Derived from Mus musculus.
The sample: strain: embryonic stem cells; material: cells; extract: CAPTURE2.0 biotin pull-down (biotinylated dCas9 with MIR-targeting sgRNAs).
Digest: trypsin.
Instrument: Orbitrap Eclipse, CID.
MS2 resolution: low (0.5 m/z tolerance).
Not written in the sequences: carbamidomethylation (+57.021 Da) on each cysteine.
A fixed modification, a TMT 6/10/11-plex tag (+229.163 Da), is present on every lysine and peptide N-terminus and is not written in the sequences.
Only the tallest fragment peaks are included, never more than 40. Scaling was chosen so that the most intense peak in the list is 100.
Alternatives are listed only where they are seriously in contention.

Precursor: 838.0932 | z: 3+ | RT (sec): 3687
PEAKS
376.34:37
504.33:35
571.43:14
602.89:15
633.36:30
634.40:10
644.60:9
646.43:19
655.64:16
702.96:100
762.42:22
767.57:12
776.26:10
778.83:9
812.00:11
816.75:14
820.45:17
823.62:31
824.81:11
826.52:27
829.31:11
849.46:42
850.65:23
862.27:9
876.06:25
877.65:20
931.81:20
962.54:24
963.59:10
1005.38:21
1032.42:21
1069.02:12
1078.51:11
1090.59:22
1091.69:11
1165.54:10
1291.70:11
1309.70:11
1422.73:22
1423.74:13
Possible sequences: {"DILMCDTSGSIQLSEEQK": "almost certain, 99%"}
PTMs: only the fixed ones | Calculated mass: 2511.2602 Da | Error: -1.0 ppm | Matched intensity: 70% | Cleavages seen: 11 of 17 | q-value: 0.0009 | Observed mass: 2511.258 Da
Explained peaks: 376.34 = y1 | 504.33 = y2 | 571.43 = b3 | 633.36 = y3 | 634.40 = y3+i | 655.64 = b10²⁺ | 702.96 = b11-H2O²⁺ | 762.42 = y4 | 776.26 = b12²⁺ | 823.62 = b13-H2O²⁺ | 849.46 = y5 | 850.65 = y5+i | 876.06 = b14²⁺ | 962.54 = y6 | 963.59 = y6+i | 1005.38 = b16²⁺ | 1069.02 = b17²⁺ | 1078.51 = b7 | 1090.59 = y7 | 1091.69 = y7+i | 1165.54 = b8 | 1309.70 = b10 | 1422.73 = b11 | 1423.74 = b11+i